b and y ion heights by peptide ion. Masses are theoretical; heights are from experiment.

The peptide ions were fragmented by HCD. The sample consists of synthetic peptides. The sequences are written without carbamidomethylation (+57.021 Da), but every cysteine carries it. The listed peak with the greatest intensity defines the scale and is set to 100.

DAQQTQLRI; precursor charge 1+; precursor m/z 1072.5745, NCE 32
187.071	3	b2
288.203	2	y2
315.130	7	b3
401.287	5	y3
443.188	10	b4
529.346	4	y4
544.236	13	b5
630.393	3	y5
672.295	6	b6
785.379	5	b7
941.480	18	b8
957.548	100	y8

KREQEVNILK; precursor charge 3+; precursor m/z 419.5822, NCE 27
147.113	62	y1
187.144	2	y3(2+)
207.627	3	b3(2+)
244.166	3	y4(2+)
260.197	25	y2
271.656	2	b4(2+)
285.203	2	b2
293.700	3	y5(2+)
336.177	7	b5(2+)
373.281	8	y3
385.711	9	b6(2+)
414.246	100	b3
442.733	69	b7(2+)
487.324	56	y4
499.275	69	b8(2+)
542.305	8	b4
555.817	11	b9(2+)
564.822	27	y9(2+)
586.392	26	y5
671.347	10	b5
715.435	11	y6
770.416	6	b6
884.458	22	b7
997.543	12	b8

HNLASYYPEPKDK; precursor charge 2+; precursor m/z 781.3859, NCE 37
147.113	5	y1
252.109	77	b2
262.140	30	y2
365.193	20	b3
390.235	9	y3
436.230	16	b4
487.287	100	y4
523.262	6	b5
616.330	1	y5
686.326	9	b6
713.383	47	y6
849.389	15	b7
876.446	12	y7
1039.510	4	y8
1075.484	6	b9
1126.542	9	y9
1197.579	10	y10
1310.663	7	y11
1424.706	5	y12

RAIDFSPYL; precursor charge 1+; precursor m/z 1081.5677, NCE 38
228.146	6	b2
295.165	8	y2
341.230	14	b3
392.218	14	y3
456.257	100	b4
603.325	8	b5
690.357	8	b6

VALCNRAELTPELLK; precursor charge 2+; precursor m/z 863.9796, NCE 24
147.113	38	y1
260.197	46	y2
373.281	41	y3
564.795	18	b10(2+)
599.376	99	y5
677.843	58	b12(2+)
700.424	27	y6
714.372	5	b6
734.385	82	b13(2+)
778.927	5	y13(2+)
790.927	33	b14(2+)
813.508	22	y7
914.451	31	b8
1027.535	34	b9
1128.583	100	b10
1354.678	27	b12
1467.762	29	b13
1580.846	20	b14

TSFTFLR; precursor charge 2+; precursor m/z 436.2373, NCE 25
175.119	7	y1
189.087	44	b2
288.203	6	y2
336.155	2	b3
342.197	9	y5(2+)
435.271	28	y3
437.203	2	b4
536.319	68	y4
683.388	100	y5
770.420	23	y6

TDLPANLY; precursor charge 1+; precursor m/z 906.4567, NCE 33
217.082	34	b2
295.165	15	y2
330.166	41	b3
409.208	11	y3
427.219	10	b4
480.245	26	y4
498.256	20	b5
577.298	100	y5
612.299	49	b6
690.382	12	y6
725.383	27	b7

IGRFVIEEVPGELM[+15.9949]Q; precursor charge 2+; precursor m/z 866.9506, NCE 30
147.076	17	y1
294.112	47	y2
327.214	4	b3
407.196	14	y3
472.764	2	b8(2+)
474.282	2	b4
522.298	2	b9(2+)
573.351	7	b5
593.260	2	y5
663.856	3	b12(2+)
686.435	10	b6
690.313	100	y6
720.398	1	b13(2+)
789.381	5	y7
793.916	1	b14(2+)
815.477	10	b7
944.520	62	b8
1043.588	86	b9
1140.641	2	b10
1197.663	3	b11
1326.705	25	b12
1439.789	12	b13
1586.825	2	b14

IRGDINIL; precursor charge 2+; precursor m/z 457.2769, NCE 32
132.102	15	y1
221.624	2	b4(2+)
245.186	4	y2
270.192	1	b2
335.188	3	b6(2+)
442.241	19	b4
555.325	18	b5
669.368	100	b6
782.452	9	b7

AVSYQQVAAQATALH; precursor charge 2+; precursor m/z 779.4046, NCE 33
156.077	89	y1
171.113	50	b2
258.145	52	b3
269.161	39	y2
340.198	32	y3
356.193	7	y7(2+)
421.208	7	b4
441.246	38	y4
512.283	37	y5
549.267	15	b5
569.304	6	y11(2+)
640.341	20	y6
677.325	20	b6
711.378	44	y7
776.394	4	b7
782.416	100	y8
847.431	3	b8
881.484	53	y9
1009.543	31	y10
1137.601	11	y11
1300.664	4	y12
1387.696	10	y13